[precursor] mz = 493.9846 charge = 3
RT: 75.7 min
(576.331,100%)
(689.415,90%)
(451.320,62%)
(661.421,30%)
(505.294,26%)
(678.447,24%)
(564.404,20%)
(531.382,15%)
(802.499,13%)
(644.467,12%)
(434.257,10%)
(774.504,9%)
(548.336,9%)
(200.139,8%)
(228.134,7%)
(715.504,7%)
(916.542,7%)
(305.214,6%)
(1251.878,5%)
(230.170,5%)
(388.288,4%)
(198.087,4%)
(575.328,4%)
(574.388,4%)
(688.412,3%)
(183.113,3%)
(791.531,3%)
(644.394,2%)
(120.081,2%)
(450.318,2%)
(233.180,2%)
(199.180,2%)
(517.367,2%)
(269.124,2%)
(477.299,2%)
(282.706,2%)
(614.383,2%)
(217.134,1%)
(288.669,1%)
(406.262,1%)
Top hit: (+304.21)-EAALLNLK(+304.21) [firm]
Mods: a TMTpro tag on the N-terminus and a TMTpro tag on K8
Elemental formula: C55[13C]14H120N12[15N]4O18
Matched intensity: 84%
Backbone bonds with an ion: 7 of 7
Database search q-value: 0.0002
Protein match: Large ribosomal subunit protein mL44 (Mrpl44, A6JW80)
Position in protein: 113-120
Species: Rattus norvegicus
Neutral mass: 1478.932 Da
Residues whose order the peaks leave open: none
Marked peaks:
| m/z | ion |
|---|---|
| 451.320 | y1 |
| 564.404 | y2 |
| 282.706 | y2^2 |
| 678.447 | y3 |
| 791.531 | y4 |
| 434.257 | b1 |
| 505.294 | b2 |
| 576.331 | b3 |
| 689.415 | b4 |
| 802.499 | b5 |
| 916.542 | b6 |
| 661.421 | y3-17 |
| 774.504 | y4-17 |
| 406.262 | a1 |
| 477.299 | a2 |
| 548.336 | a3 |
| 200.139 | int LN-28 |
| 228.134 | int LN |
| 305.214 | cleaved tag |

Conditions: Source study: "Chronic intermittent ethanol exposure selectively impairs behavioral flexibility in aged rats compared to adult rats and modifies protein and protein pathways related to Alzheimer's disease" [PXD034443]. Derived from Rattus norvegicus. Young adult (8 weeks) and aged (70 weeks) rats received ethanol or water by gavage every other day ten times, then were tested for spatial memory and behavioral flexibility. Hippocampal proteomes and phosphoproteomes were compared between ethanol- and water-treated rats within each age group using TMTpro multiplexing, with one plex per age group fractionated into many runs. Conditions of this sample: material: hippocampus; time: young adult (8 weeks old at start); tmt mix: ethanol gavage and water gavage rats; fraction: 10. Digestion: trypsin. Run on Q Exactive HF.